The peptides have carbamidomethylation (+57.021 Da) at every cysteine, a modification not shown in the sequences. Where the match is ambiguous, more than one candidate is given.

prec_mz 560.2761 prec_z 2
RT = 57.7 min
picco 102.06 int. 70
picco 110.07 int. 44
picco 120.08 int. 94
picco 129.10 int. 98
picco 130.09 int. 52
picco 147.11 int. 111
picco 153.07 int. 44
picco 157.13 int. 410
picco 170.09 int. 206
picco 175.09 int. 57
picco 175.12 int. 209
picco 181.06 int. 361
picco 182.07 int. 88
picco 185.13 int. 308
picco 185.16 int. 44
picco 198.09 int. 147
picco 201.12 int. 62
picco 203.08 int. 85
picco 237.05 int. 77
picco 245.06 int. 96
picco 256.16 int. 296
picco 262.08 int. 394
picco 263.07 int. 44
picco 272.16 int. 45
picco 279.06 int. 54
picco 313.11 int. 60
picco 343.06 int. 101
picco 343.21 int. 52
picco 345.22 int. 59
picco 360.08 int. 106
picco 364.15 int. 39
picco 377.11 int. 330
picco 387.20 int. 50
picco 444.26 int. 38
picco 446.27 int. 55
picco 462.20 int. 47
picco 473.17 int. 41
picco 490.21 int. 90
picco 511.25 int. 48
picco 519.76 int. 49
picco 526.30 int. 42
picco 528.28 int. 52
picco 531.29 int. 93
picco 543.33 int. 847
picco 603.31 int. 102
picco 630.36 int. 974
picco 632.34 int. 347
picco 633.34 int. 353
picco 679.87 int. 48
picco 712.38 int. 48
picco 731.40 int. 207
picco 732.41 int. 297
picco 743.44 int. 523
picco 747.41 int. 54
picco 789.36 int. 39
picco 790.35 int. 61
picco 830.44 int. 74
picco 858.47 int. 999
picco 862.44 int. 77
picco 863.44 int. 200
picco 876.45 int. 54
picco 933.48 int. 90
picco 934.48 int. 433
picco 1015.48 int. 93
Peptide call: NM[Oxidation]DLSPTGIR (confidence 99%)
Modifications: oxidation on M2
Chemical formula: C45H78N14O17S
Calculated monoisotopic mass: 1118.5390 Da
Mass error: -1.2 ppm
Bond coverage: 7 of 9
Neutral mass: 1118.538 Da
Residues whose order the peaks leave open: N1-M2, G8-I9
Fragment assignments: y1 175.12 | b2-CH4SO 198.09 | internal LS 201.12 | b2-NH3 245.06 | b2 262.08 | internal M[Oxidation]D 263.07 | y5 2+ 272.16 | b3-CH4SO 313.11 | y3 345.22 | b3-NH3 360.08 | b3 377.11 | y4 446.27 | b4-NH3 473.17 | y5-NH3 526.30 | y5 543.33 | y6 630.36 | y7 743.44 | y8 858.47
Apparently also in the isolation window: AIAMVTSTPAR (2+, m/z 559.31): b2 185.13 | b3 256.16 | y3 343.21 | b4 387.20 | y4 444.26 | y5 531.29 | y6 632.34 | y7 731.40 | y8 862.44 | y9 933.48

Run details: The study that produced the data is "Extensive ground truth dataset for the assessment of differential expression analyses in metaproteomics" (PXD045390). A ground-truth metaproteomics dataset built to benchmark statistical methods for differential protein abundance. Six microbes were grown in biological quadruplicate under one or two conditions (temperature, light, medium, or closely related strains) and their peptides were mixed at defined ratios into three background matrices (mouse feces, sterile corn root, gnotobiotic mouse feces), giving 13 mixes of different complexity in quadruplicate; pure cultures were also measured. The protein sample was treated with trypsin for digestion. How were the spectra acquired? On Orbitrap Exploris 480, using HCD.